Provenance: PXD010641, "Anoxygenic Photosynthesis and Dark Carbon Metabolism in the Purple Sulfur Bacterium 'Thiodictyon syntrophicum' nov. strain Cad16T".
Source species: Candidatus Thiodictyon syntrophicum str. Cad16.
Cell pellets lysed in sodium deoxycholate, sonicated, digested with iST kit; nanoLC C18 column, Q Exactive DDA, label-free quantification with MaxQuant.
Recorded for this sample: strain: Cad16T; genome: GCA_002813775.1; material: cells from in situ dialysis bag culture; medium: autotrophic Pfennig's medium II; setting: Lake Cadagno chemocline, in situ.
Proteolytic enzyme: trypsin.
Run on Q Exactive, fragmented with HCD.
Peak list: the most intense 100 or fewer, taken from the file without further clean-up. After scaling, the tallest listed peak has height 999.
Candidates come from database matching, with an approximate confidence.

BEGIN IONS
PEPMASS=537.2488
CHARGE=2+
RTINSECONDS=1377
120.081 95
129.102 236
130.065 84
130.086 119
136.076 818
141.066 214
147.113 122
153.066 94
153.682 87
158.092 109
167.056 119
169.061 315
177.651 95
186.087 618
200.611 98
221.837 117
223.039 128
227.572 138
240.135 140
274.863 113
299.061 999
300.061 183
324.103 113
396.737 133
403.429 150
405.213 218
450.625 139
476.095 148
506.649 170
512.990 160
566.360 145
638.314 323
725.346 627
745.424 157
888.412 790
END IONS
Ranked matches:
- ANYSTNEFK [0.99]
Calculated mass: 1072.4825 Da
Cleavages seen: 4 of 8
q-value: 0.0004
Protein: Elongation factor P (efp, A0A2K8U8I7)
Protein positions: 2-10
Taxon: Candidatus Thiodictyon
Precursor neutral mass: 1072.483 Da
Residues whose order the peaks leave open: A1-N2, T5-F8
Peak assignments: 136.076 = immonium Y; 888.412 = y7; 725.346 = y6; 186.087 = b2; 638.314 = y5; 169.061 = b2-17; 129.102 = y1-18; 405.213 = y3-18; 147.113 = y1; 130.086 = y1-17; 158.092 = a2; 120.081 = immonium F